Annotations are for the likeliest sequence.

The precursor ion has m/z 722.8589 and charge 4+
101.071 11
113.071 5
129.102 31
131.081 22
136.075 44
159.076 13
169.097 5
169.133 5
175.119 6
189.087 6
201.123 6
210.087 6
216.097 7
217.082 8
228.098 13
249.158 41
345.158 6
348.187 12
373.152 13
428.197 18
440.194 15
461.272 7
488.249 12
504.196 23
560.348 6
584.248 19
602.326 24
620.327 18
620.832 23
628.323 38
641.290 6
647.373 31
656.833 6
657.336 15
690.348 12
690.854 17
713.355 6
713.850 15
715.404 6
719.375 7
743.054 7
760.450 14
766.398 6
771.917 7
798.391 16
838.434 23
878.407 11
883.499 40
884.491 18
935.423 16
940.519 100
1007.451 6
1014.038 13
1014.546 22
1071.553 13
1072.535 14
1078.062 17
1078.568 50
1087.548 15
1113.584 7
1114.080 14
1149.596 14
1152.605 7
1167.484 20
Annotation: y1+ +R = 175.119, y6+ = 602.326, y7+ +L = 715.404, y9+ +PA = 883.499, y10+ +G = 940.519, y11+ +M = 1071.553, y13++ +PA = 620.327, b8-CH4SO+ = 798.391, y13++ 13C = 620.832
Candidate: M[+15.9949]GLERMGANSLERMGPAMGPALGAGIER
Est. probability: 30%
Next best: MGLERMGANSLERM[+15.9949]GPAMGPALGAGIER - 20%; MGLERM[+15.9949]GANSLERMGPAMGPALGAGIER - 20%; MGLERMGANSLERMGPAM[+15.9949]GPALGAGIER - 15%
Protein: Heterogeneous nuclear ribonucleoprotein M (HNRNPM, P52272)
Position in protein: 579-606
Taxon: Homo sapiens
Precursor neutral mass: 2887.406 Da

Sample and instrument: Species of origin: Homo sapiens. Digestion was done with trypsin. Peptides were fragmented with HCD.